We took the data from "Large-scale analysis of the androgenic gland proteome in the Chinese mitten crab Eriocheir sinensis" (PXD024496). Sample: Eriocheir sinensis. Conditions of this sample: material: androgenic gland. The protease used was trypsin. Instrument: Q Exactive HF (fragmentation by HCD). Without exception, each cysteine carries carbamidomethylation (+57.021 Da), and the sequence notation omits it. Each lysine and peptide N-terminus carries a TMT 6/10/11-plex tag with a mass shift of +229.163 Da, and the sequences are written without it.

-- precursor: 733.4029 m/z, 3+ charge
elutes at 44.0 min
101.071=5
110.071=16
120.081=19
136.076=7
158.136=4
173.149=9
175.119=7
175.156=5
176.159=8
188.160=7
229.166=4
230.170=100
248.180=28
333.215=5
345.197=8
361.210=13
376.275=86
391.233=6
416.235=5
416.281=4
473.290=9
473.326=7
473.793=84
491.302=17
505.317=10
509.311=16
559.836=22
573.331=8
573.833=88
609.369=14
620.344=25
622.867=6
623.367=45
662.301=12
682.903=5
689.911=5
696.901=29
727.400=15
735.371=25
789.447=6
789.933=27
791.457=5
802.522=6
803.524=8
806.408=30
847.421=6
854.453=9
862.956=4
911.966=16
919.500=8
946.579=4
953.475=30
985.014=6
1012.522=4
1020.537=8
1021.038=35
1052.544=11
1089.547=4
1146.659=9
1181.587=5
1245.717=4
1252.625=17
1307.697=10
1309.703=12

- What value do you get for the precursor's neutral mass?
  The expression (m/z − 1.00728) × 3 evaluates to 2197.187 Da.

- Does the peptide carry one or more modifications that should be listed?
  No reportable modification.

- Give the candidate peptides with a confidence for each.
  1. MIKDAEVFADEDK (firm)

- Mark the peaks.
  376.275	y1 +K
491.302	y2 +D
620.344	y3 +E
735.371	y4 +D
806.408	y5 +A
953.475	y6 +F
1052.544	y7 +V
1181.587	y8 +E
1252.625	y9 +A
862.956	y11(2+) +KD
919.500	y12(2+) +I
361.210	b1 +M
416.281	b3(2+) +IK
946.579	b4 +D
473.793	b4(2+)
509.311	b5(2+) +A
1146.659	b6 +E
573.833	b6(2+)
1245.717	b7 +V
623.367	b7(2+)
696.901	b8(2+) +F
789.933	b10(2+) +AD
854.453	b11(2+) +E
911.966	b12(2+) +D
473.290	y2-18
333.215	a1
727.400	parent-18(3+)
120.081	imm(F)
230.170	cleaved tag

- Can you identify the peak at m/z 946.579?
  m/z 946.579 is labelled b4, which refers to the first 4 residues (MIKD), charge 1+.